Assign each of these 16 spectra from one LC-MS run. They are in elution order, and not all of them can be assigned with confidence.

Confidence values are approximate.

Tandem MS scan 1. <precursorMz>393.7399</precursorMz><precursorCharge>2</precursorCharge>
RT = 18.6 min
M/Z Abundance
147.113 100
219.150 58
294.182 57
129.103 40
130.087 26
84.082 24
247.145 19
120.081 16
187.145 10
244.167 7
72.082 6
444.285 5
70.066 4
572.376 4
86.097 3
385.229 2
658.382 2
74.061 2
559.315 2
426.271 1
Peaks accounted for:
* 147.113 = y1
* 129.103 = y1-H2O
* 130.087 = y1-NH3
* 84.082 = imm(K-NH3)
* 244.167 = y2
* 72.082 = imm(V)
* 444.285 = y4
* 70.066 = imm(P)
* 385.229 = precursor-NH3++
* 658.382 = y6
* 74.061 = imm(T)
* 559.315 = y5
* 426.271 = y4-H2O
ID: KVDVTPK - highly likely, 95%

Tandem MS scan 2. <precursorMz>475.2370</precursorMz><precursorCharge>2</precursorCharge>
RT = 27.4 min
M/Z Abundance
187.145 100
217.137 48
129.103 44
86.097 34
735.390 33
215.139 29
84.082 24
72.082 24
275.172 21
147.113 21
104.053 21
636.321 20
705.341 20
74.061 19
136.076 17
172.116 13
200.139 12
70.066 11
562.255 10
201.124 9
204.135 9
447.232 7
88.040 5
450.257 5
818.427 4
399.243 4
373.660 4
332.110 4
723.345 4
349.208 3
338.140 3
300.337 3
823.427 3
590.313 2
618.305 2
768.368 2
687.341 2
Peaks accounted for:
* 217.137 = a2
* 129.103 = y1-H2O
* 86.097 = imm(L/I)
* 84.082 = imm(K-NH3)
* 72.082 = imm(V)
* 275.172 = y2
* 147.113 = y1
* 104.053 = imm(M)
* 705.341 = y6
* 74.061 = imm(T)
* 88.040 = imm(D)
* 818.427 = y7
* 332.110 = int. DDT
* 590.313 = y5
ID: MIDDTVQK - highly likely, 90%

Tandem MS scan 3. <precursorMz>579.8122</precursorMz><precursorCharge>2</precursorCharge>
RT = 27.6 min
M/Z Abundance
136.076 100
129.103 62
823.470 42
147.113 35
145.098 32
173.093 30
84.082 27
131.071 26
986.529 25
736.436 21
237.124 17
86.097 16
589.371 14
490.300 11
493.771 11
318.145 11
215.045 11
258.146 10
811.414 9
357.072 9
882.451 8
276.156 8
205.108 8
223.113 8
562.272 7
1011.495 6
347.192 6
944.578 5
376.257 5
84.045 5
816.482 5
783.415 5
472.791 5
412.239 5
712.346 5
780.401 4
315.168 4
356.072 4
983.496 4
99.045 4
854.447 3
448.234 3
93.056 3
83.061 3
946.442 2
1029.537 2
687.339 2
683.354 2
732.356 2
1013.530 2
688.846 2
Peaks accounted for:
* 136.076 = imm(Y)
* 129.103 = y1-H2O
* 823.470 = y7
* 147.113 = y1
* 145.098 = a2
* 173.093 = b2
* 84.082 = imm(K-NH3)
* 986.529 = y8
* 736.436 = y6
* 589.371 = y5
* 490.300 = y4
* 493.771 = y8++
* 318.145 = b3-H2O
* 376.257 = y3
* 412.239 = y7++
* 315.168 = int. VNT
ID: ATYSFVNTKK - almost certain, 99%

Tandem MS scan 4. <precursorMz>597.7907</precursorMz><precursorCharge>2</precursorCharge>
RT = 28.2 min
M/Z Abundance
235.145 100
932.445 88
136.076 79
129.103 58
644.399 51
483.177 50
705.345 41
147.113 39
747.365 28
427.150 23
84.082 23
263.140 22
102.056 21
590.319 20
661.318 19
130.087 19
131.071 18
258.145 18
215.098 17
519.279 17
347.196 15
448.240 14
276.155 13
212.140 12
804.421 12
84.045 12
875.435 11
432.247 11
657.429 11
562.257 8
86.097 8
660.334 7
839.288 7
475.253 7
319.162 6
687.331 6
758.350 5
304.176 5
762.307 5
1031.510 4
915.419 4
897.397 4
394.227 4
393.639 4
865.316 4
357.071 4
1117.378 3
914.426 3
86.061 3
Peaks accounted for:
* 235.145 = a2
* 932.445 = y8
* 136.076 = imm(Y)
* 747.365 = y6
* 263.140 = b2
* 102.056 = imm(E)
* 84.045 = imm(E-H2O)
* 86.097 = imm(L/I)
* 660.334 = y5
* 1031.510 = y9
* 915.419 = y8-NH3
ID: YVGQSEENIR - highly likely, 85%

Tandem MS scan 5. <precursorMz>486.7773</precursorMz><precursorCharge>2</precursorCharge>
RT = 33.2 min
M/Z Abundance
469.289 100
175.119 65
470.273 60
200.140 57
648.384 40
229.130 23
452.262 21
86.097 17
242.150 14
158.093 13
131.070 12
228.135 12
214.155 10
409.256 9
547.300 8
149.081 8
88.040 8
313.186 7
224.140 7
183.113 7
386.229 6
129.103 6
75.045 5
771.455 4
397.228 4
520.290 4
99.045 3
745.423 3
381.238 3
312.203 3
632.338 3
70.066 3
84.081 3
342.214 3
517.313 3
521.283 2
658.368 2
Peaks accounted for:
* 175.119 = y1
* 200.140 = a2
* 86.097 = imm(L/I)
* 158.093 = y1-NH3
* 228.135 = b2
* 88.040 = imm(D)
* 745.423 = y6
* 632.338 = y5
* 84.081 = imm(K-NH3)
* 517.313 = y4
ID: NLLDKVDR - highly likely, 85%

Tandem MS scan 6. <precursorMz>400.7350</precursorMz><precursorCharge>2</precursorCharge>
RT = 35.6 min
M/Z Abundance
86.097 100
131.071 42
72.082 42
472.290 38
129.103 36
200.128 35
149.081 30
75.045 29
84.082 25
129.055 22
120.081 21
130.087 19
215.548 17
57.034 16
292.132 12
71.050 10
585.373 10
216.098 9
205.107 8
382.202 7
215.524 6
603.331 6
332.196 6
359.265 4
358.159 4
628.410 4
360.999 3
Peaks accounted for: none
ID: no confident match

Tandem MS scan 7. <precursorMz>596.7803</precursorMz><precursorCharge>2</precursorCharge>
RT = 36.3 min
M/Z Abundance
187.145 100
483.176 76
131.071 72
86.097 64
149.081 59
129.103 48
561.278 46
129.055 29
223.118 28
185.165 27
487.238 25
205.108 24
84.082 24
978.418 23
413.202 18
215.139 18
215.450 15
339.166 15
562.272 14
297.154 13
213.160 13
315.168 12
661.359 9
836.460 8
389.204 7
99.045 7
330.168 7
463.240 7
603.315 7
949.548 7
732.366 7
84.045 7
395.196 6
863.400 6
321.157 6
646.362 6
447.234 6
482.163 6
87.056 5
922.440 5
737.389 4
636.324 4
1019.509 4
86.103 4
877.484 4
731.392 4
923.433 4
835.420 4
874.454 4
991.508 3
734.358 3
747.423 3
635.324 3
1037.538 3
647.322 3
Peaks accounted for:
* 187.145 = a2
* 86.097 = imm(L/I)
* 129.103 = y1-H2O
* 84.082 = imm(K-NH3)
* 978.418 = y8
* 215.139 = b2
* 330.168 = b3
* 603.315 = y5
* 732.366 = y6
* 84.045 = imm(E-H2O)
* 863.400 = y7
* 87.056 = imm(N)
ID: TIDMENDNIK - more likely than not, 70%

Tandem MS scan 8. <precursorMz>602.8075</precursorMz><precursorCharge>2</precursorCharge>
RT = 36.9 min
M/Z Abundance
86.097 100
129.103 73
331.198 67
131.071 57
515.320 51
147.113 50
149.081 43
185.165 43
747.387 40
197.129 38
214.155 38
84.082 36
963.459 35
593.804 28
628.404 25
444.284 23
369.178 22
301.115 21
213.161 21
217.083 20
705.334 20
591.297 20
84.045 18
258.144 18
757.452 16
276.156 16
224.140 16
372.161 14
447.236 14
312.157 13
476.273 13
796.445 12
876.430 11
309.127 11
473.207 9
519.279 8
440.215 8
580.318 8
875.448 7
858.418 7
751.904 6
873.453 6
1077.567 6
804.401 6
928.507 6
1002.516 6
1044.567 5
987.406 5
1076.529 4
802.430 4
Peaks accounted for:
* 86.097 = imm(L/I)
* 129.103 = y1-H2O
* 147.113 = y1
* 747.387 = y7
* 214.155 = a2
* 84.082 = imm(K-NH3)
* 963.459 = y9
* 593.804 = precursor-H2O++
* 591.297 = y5
* 84.045 = imm(E-H2O)
* 258.144 = y2-H2O
* 276.156 = y2
* 224.140 = b2-H2O
* 312.157 = b3-NH3
* 476.273 = y4
* 876.430 = y8
* 440.215 = b4-H2O
* 858.418 = y8-H2O
* 1076.529 = y10
ID: QLSEGVDSIEK - almost certain, 99%

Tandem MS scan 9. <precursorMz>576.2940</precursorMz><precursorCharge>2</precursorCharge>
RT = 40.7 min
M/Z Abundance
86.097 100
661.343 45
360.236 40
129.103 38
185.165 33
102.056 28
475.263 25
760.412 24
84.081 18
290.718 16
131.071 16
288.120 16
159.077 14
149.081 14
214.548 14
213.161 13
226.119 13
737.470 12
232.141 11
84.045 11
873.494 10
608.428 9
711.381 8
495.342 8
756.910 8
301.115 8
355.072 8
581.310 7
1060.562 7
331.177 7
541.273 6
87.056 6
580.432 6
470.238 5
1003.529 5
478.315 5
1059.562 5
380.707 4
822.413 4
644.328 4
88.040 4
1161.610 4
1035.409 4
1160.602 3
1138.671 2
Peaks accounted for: none
ID: no peptide assigned

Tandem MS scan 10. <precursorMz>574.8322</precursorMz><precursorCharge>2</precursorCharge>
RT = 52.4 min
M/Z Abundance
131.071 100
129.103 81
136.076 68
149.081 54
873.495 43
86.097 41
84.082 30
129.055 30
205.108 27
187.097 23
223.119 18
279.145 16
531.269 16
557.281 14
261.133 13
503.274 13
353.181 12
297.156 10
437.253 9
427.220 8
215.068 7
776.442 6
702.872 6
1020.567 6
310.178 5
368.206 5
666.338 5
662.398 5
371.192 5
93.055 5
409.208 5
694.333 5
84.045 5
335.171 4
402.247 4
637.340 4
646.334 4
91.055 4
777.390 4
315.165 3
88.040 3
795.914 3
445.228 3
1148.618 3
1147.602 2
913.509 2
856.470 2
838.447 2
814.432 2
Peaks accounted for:
* 873.495 = y7
* 86.097 = imm(L/I)
* 84.082 = imm(K-NH3)
* 437.253 = y7++
* 776.442 = y6
* 1020.567 = y8
* 662.398 = y5
* 402.247 = y3
* 856.470 = y7-NH3
ID: KFPNLFINR - almost certain, 99%

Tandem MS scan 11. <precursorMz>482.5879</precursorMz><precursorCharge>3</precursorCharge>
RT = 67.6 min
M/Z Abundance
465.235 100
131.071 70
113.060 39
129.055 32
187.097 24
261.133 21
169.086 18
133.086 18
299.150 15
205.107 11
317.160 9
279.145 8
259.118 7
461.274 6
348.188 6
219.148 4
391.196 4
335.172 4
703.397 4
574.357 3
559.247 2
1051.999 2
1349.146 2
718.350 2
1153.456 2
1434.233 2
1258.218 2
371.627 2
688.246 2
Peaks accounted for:
* 461.274 = y4
* 348.188 = y3
* 703.397 = y6
* 574.357 = y5
ID: ADATAEAIEIISNK - highly likely, 90%

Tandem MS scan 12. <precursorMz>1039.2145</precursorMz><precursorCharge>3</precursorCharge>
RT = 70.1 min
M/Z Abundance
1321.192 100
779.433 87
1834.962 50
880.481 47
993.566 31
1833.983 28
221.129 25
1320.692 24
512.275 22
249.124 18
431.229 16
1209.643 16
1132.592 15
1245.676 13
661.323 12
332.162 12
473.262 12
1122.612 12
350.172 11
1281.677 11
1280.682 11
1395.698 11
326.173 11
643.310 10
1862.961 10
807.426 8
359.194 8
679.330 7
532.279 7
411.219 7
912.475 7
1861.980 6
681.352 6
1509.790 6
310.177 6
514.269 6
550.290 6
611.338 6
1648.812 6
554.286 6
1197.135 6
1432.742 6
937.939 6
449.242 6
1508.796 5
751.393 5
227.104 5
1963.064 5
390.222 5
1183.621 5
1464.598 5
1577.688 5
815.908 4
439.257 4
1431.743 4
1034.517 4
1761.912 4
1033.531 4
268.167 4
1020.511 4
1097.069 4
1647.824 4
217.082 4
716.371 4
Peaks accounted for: none
ID: unidentified

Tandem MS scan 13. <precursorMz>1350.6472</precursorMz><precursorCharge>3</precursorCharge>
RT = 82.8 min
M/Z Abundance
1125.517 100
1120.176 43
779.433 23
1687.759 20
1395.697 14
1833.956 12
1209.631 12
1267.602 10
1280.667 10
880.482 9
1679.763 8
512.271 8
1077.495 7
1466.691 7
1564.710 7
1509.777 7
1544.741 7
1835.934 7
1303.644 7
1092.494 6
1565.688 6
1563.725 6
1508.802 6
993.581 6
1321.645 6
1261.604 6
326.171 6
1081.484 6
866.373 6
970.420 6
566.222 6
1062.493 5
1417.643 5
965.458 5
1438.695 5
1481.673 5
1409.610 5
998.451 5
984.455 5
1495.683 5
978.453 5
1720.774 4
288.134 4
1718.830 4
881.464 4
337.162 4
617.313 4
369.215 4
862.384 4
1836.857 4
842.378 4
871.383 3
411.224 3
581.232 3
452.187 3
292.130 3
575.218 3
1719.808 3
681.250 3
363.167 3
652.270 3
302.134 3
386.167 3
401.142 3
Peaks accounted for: none
ID: no reliable match

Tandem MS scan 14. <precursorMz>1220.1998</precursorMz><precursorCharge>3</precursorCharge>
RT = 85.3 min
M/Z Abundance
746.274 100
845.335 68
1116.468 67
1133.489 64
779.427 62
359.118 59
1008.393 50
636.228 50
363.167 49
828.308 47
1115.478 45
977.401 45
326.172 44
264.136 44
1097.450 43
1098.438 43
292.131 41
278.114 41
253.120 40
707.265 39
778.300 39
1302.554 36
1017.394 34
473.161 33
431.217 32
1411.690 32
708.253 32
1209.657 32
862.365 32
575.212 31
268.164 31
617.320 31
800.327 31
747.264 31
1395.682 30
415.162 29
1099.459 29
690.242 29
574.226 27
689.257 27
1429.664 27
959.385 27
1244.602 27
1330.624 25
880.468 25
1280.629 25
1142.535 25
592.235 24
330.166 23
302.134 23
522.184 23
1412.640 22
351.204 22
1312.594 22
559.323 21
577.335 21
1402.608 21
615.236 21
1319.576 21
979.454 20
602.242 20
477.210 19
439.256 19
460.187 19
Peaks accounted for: none
ID: no reliable match

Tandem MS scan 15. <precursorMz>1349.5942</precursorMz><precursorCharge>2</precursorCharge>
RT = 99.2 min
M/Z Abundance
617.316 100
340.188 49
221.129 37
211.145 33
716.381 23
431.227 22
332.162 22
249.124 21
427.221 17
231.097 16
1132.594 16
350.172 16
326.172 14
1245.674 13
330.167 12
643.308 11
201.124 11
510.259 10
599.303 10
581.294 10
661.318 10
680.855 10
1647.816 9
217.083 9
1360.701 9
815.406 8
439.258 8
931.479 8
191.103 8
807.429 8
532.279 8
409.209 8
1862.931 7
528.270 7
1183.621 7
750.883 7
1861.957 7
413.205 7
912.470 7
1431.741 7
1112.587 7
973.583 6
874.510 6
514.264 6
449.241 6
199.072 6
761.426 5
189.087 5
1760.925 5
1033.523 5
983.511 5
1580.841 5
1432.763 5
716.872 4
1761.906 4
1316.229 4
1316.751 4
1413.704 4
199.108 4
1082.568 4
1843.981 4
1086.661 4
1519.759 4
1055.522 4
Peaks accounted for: none
ID: unidentified

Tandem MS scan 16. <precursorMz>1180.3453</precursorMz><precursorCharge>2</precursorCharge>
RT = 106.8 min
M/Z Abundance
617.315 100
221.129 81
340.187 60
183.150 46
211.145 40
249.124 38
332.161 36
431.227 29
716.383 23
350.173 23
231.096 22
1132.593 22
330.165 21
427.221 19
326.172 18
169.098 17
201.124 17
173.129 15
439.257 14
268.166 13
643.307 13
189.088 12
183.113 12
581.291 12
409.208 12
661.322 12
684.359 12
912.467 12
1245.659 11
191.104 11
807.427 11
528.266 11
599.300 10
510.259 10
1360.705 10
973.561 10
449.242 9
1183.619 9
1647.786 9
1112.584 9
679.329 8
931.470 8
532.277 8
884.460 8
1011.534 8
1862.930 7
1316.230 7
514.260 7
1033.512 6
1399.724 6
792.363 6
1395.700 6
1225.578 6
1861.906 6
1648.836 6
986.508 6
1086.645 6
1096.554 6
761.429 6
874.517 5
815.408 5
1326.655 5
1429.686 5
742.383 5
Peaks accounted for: none
ID: not identified

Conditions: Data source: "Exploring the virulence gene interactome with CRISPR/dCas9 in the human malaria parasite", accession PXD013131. Taxonomy: Plasmodium falciparum 3D7. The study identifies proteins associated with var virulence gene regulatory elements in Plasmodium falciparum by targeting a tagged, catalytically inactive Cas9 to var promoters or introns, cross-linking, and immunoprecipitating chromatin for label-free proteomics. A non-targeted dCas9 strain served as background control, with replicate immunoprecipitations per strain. Sample details: strain: 3D7. Digestion was done with trypsin. Instrument: Q Exactive HF-X; fragmentation: HCD.